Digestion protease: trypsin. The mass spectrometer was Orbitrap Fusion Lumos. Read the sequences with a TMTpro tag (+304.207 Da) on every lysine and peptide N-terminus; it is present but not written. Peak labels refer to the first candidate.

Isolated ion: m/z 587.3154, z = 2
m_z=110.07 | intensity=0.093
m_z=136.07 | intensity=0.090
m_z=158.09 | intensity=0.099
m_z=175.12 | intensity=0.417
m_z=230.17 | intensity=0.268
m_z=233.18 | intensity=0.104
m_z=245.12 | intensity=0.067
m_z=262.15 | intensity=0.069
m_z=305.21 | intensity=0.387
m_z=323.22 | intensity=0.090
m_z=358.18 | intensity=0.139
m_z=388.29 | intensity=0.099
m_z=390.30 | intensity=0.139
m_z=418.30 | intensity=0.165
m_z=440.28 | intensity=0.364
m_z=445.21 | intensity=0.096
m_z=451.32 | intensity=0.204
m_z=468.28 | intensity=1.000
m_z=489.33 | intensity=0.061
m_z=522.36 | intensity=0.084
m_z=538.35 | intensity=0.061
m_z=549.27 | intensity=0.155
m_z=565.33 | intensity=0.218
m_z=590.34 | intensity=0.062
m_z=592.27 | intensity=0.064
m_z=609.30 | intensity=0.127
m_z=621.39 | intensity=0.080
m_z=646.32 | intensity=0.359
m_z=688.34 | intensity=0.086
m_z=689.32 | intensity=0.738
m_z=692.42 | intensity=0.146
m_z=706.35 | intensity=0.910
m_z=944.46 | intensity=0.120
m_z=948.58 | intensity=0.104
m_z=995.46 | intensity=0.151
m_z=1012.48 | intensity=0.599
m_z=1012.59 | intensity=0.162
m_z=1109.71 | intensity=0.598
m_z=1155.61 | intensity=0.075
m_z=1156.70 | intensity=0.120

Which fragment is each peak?
m/z 175.12: y1
m/z 262.15: y2
m/z 609.30: y5
m/z 706.35: y6
m/z 468.28: b1
m/z 565.33: b2
m/z 158.09: y1-17
m/z 245.12: y2-17
m/z 592.27: y5-17
m/z 688.34: y6-18
m/z 689.32: y6-17
m/z 440.28: a1
m/z 358.18: int. PPY
m/z 445.21: int. PPYS
m/z 136.07: Imm-Y
m/z 305.21: tag ion

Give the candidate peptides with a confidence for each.
1. YPPYSSR (high, 95%)

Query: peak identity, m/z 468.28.
m/z 468.28: b1, the first residue (Y), charge 1+.